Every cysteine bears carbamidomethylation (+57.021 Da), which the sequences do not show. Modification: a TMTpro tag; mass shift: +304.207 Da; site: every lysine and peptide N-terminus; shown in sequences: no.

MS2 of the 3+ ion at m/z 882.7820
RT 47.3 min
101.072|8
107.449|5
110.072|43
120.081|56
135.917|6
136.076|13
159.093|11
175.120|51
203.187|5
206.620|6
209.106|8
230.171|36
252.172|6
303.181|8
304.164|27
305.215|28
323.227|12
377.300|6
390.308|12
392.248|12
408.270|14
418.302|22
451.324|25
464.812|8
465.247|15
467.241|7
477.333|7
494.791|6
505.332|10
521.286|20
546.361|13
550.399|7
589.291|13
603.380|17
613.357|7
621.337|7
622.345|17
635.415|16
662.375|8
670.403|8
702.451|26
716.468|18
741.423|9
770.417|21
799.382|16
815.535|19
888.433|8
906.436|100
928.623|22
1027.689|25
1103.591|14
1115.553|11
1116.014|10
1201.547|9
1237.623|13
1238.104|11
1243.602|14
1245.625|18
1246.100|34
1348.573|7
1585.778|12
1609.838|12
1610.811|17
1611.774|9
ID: IGALGFSGAFEDRDPTQFEER 0.90
Modified residues: only the fixed ones | Elemental formula: C111[13C]7H177N29[15N]2O38 | Calculated monoisotopic mass: 2645.3046 Da | Mass error: +7.4 ppm | Bonds covered: 7 of 20 | Protein match: Tyrosine-protein kinase JAK2 (Jak2, Q62120) | Protein positions: 827-847 | Neutral mass: 2645.324 Da
Fragment ions: 101.072: immonium Q, 120.081: immonium F, 175.120: y1, 304.164: y2, 305.215: tag ion, 390.308: a1, 418.302: b1, 546.361: b3, 589.291: y9++, 716.468: b5, 888.433: y7-H2O, 906.436: y7

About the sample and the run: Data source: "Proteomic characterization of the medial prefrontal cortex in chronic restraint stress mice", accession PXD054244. The sample was obtained from Mus musculus. Chronic restraint stress was used to model depression in mice, and proteins of the medial prefrontal cortex were compared between stressed and control mice by TMT-labelled quantitative proteomics. Differential proteins were analysed for functional enrichment, pointing to synaptic function, autophagy and Wnt2b/beta-catenin signalling. Experimental condition: material: medial prefrontal cortex. Enzyme used for proteolysis: trypsin. The data come from Orbitrap Fusion Lumos.